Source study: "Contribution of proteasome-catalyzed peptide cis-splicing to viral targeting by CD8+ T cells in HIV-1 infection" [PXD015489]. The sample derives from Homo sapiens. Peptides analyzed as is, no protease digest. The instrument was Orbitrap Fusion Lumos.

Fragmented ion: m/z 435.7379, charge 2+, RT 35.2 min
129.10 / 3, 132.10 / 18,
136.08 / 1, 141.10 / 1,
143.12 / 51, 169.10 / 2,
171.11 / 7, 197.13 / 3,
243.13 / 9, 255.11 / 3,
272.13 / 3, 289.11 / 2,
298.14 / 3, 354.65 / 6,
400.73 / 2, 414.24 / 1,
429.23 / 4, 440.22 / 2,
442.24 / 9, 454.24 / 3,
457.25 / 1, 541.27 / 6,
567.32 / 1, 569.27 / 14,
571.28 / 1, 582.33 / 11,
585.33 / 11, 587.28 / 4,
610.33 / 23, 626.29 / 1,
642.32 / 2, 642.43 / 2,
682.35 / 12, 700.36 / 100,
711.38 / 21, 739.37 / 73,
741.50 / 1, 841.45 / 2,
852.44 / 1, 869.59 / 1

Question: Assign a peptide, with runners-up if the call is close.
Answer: GIDRPAEL
Confidence: 99%
Competing matches: none

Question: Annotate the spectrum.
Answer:
700.36 y6
739.37 b7
143.12 a2
610.33 b6
711.38 a7
132.10 y1
682.35 y6-H2O
582.33 a6
585.33 y5
442.24 b4
243.13 y2-H2O
171.11 b2
429.23 y4
272.13 int DR
298.14 int PAE
454.24 int RPAE
169.10 int PA
440.22 int DRPA
414.24 a4
567.32 y5-H2O
141.10 int PA-CO

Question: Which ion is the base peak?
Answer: At m/z 700.36 the ion is y6, which denotes the last 6 residues (DRPAEL), charge 1+.

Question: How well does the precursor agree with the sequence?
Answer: Referenced to the computed m/z of 435.7376, the error is +0.6 ppm.

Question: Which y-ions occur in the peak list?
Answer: y1, y4, y5 and y6.